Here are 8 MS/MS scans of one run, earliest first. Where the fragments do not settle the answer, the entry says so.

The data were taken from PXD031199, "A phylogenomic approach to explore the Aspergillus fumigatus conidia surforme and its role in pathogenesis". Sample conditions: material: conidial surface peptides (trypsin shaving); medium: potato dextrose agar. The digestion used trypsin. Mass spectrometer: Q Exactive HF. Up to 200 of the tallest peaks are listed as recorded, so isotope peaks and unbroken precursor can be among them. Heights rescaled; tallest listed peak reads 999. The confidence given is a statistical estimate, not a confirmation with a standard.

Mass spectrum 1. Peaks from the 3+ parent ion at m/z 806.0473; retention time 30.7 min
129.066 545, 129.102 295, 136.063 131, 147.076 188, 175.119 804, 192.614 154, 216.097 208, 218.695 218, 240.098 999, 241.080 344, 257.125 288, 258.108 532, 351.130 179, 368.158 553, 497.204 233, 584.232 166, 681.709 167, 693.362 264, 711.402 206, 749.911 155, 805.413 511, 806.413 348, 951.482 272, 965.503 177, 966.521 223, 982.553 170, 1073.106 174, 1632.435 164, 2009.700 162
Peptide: Q[+0.9840]QQQDGLAPPAHGGQSGQSPDRR (long shot, 25%); EQQESQSVDASGSTPASPAIRDR (long shot, 25%); none of these (toss-up, 50%)
Peak identities, taking the likeliest candidate: 175.119 -> y1 | 258.108 -> b2 | 240.098 -> b2-H2O | 241.080 -> b2-NH3 | 368.158 -> b3-H2O | 497.204 -> b4-NH3 | 216.097 -> QS internal | 257.125 -> QQ internal

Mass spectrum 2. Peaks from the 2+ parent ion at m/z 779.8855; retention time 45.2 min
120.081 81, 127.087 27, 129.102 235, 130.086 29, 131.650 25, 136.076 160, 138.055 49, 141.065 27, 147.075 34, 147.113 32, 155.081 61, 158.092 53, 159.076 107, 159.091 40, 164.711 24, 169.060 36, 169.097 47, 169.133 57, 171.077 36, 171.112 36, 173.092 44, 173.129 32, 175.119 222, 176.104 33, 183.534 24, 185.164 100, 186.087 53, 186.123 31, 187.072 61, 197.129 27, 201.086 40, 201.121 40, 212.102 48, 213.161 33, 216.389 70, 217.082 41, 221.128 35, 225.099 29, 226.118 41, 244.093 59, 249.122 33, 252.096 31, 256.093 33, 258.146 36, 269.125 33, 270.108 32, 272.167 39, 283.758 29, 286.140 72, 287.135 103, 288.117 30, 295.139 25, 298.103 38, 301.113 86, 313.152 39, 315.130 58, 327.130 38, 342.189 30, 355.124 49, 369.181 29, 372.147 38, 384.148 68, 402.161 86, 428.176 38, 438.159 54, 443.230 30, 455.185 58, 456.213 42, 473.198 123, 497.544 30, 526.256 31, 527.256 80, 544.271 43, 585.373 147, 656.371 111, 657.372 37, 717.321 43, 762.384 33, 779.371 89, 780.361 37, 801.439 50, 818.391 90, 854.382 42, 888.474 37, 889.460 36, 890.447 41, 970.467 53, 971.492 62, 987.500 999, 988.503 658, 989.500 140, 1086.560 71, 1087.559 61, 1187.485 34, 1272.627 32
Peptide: TGQDAVPGASAAWTAR (near certain, 99%)
Peak identities: 175.119 -> y1 | 762.384 -> y7 | 890.447 -> y9 | 987.500 -> y10 | 1086.560 -> y11 | 1272.627 -> y13 | 159.076 -> b2 | 287.135 -> b3 | 402.161 -> b4 | 473.198 -> b5 | 158.092 -> y1-NH3 | 970.467 -> y10-NH3 | 141.065 -> b2-H2O | 269.125 -> b3-H2O | 270.108 -> b3-NH3 | 384.148 -> b4-H2O | 455.185 -> b5-H2O | 226.118 -> PGA internal | 286.140 -> DAV internal | 301.113 -> GQD internal | 313.152 -> PGAS internal | 315.130 -> QDA internal | 159.091 -> imm W | 988.503 -> y10 M+1 | 989.500 -> y10 M+2 | 1087.559 -> y11 M+1

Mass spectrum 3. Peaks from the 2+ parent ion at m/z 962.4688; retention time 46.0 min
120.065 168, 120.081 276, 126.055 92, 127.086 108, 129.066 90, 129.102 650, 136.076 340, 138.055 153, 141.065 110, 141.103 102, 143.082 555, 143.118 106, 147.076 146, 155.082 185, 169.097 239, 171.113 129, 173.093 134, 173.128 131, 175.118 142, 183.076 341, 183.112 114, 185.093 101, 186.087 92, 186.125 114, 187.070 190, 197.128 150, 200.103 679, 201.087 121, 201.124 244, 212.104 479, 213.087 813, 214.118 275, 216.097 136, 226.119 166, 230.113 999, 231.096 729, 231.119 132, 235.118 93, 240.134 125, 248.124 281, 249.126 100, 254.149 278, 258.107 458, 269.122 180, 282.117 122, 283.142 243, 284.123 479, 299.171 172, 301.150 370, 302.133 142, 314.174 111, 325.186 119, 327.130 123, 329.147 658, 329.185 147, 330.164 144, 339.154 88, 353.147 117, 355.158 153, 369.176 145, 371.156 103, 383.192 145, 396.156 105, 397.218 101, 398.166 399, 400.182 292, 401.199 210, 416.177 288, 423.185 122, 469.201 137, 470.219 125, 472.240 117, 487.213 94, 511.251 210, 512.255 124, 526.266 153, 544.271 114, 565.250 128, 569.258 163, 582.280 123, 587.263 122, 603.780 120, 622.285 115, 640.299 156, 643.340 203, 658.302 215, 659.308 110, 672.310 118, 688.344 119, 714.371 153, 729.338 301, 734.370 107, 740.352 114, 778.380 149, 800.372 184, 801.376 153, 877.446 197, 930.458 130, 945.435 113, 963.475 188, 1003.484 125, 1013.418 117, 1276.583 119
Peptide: AAADASLEAYKNATEVAQT (near certain, 99%)
Peak identities: 120.065 -> y1 | 248.124 -> y2 | 143.082 -> b2 | 214.118 -> b3 | 329.147 -> b4 | 400.182 -> b5 | 487.213 -> b6 | 729.338 -> b8 | 800.372 -> b9 | 230.113 -> y2-H2O | 231.096 -> y2-NH3 | 301.150 -> y3-H2O | 302.133 -> y3-NH3 | 401.199 -> y4-NH3 | 472.240 -> y9-H2O^2 | 469.201 -> b6-H2O | 582.280 -> b7-H2O | 945.435 -> b10-H2O | 186.125 -> a3 | 258.107 -> AAD internal | 299.171 -> VAQ internal | 330.164 -> SLE internal | 416.177 -> NATE internal | 136.076 -> imm Y | 231.119 -> y2-H2O M+1 | 249.126 -> y2 M+1 | 801.376 -> b9 M+1

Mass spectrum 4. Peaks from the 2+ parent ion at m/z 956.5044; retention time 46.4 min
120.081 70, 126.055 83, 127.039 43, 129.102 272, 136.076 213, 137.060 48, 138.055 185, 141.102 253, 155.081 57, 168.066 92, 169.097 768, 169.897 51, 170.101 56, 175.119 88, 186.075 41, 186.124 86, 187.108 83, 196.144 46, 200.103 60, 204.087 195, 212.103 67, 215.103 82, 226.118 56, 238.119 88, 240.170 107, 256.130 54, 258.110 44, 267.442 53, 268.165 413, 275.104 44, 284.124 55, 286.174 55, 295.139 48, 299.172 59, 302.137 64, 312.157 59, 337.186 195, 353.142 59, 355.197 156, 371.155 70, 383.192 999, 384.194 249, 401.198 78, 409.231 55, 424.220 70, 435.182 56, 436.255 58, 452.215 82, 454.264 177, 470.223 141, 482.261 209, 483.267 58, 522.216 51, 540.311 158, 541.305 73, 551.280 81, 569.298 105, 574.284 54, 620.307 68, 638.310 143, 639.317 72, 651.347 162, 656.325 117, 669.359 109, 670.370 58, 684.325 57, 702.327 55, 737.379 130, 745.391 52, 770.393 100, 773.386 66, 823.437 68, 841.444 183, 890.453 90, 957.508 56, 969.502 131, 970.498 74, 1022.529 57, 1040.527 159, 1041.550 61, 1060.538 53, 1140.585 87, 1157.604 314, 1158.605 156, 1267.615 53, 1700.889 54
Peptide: PAVDVSSVPAVSGKETAQAV (very likely, 90%)
Peak identities: 890.453 -> y9 | 1157.604 -> y12 | 169.097 -> b2 | 268.165 -> b3 | 383.192 -> b4 | 482.261 -> b5 | 569.298 -> b6 | 656.325 -> b7 | 299.172 -> y3-H2O | 1140.585 -> y12-NH3 | 551.280 -> b6-H2O | 638.310 -> b7-H2O | 737.379 -> b8-H2O | 141.102 -> a2 | 240.170 -> a3 | 355.197 -> a4 | 454.264 -> a5 | 186.124 -> GK internal | 187.108 -> VS internal | 200.103 -> AQ internal | 215.103 -> VD internal | 284.124 -> DVS-H2O internal | 302.137 -> DVS internal | 540.311 -> PAVSGK internal | 170.101 -> b2 M+1 | 384.194 -> b4 M+1 | 483.267 -> b5 M+1 | 639.317 -> b7-H2O M+1 | 1158.605 -> y12 M+1

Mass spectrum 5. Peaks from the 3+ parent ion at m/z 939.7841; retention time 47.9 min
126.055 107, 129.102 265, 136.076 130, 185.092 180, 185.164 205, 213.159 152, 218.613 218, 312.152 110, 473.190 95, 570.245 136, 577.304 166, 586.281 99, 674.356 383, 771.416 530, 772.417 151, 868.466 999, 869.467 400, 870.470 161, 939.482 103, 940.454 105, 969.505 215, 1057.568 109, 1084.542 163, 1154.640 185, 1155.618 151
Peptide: LVEEDTISGTTPSSSQTDTPPPPSFAR (very likely, 90%)
Peak identities: 577.304 -> y5 | 674.356 -> y6 | 771.416 -> y7 | 868.466 -> y8 | 969.505 -> y9 | 1084.542 -> y10 | 213.159 -> b2 | 586.281 -> b5 | 185.164 -> a2 | 185.092 -> PS internal | 473.190 -> VEED internal | 772.417 -> y7 M+1 | 869.467 -> y8 M+1 | 870.470 -> y8 M+2

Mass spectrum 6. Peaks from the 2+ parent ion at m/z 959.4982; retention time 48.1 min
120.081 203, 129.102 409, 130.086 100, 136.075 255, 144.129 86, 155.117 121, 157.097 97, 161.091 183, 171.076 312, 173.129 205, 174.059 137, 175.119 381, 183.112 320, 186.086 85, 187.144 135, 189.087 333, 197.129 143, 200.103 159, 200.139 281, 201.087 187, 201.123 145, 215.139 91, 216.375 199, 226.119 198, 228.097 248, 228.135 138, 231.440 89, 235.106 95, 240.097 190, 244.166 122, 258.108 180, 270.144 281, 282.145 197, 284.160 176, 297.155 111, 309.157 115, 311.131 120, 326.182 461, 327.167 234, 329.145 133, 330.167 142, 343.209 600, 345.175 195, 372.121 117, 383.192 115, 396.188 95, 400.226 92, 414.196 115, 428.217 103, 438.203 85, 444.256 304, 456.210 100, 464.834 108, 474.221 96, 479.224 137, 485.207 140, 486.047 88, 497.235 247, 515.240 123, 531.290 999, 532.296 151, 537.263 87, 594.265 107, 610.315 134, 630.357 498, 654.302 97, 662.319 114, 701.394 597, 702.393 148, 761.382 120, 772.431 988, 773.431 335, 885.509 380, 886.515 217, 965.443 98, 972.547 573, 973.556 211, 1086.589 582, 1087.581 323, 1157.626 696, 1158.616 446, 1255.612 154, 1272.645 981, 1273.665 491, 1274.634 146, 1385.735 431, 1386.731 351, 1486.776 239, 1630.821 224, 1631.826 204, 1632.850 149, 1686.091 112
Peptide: STVGSTLDANSIAAVSTPAR (near certain, 99%)
Peak identities: 175.119 -> y1 | 343.209 -> y3 | 444.256 -> y4 | 531.290 -> y5 | 630.357 -> y6 | 701.394 -> y7 | 772.431 -> y8 | 885.509 -> y9 | 972.547 -> y10 | 1086.589 -> y11 | 1157.626 -> y12 | 1272.645 -> y13 | 1385.735 -> y14 | 1486.776 -> y15 | 189.087 -> b2 | 345.175 -> b4 | 326.182 -> y3-NH3 | 171.076 -> b2-H2O | 270.144 -> b3-H2O | 327.167 -> b4-H2O | 414.196 -> b5-H2O | 515.240 -> b6-H2O | 161.091 -> a2 | 129.102 -> VG-CO internal | 157.097 -> VG internal | 173.129 -> TV-CO internal | 183.112 -> TV-H2O internal | 186.086 -> AN internal | 187.144 -> TL-CO internal | 197.129 -> TL-H2O internal | 201.123 -> TV internal | 215.139 -> TL internal | 330.167 -> TLD internal | 532.296 -> y5 M+1 | 702.393 -> y7 M+1 | 773.431 -> y8 M+1 | 886.515 -> y9 M+1 | 973.556 -> y10 M+1 | 1386.731 -> y14 M+1

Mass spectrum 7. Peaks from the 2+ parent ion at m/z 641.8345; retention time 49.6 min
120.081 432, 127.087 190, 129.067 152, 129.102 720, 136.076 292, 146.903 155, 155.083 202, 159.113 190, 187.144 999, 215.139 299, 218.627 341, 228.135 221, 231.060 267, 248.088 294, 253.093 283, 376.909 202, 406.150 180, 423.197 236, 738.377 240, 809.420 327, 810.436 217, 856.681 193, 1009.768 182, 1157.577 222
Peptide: TLTAVHDAILND (likely, 75%); none of these (long shot, 25%)
Peak identities: 248.088 -> y2 | 215.139 -> b2 | 738.377 -> b7 | 809.420 -> b8 | 231.060 -> y2-NH3 | 187.144 -> a2 | 423.197 -> AVHD internal

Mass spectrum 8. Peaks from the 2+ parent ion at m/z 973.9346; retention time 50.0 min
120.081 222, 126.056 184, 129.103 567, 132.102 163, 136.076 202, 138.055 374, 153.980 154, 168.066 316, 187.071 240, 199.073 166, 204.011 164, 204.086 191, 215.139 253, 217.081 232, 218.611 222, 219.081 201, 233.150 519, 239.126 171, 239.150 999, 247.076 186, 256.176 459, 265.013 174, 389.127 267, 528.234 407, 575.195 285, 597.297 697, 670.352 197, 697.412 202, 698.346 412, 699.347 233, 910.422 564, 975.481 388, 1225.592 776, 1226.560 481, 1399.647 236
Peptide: VRPEDTPDSLDMADGDTL (very likely, 90%)
Peak identities: 132.102 -> y1 | 233.150 -> y2 | 256.176 -> b2 | 597.297 -> b5 | 698.346 -> b6 | 910.422 -> b8 | 215.139 -> y2-H2O | 239.150 -> b2-NH3 | 670.352 -> a6 | 187.071 -> AD internal | 217.081 -> DT internal | 219.081 -> DM-CO internal | 247.076 -> DM internal | 389.127 -> DGDT internal | 699.347 -> b6 M+1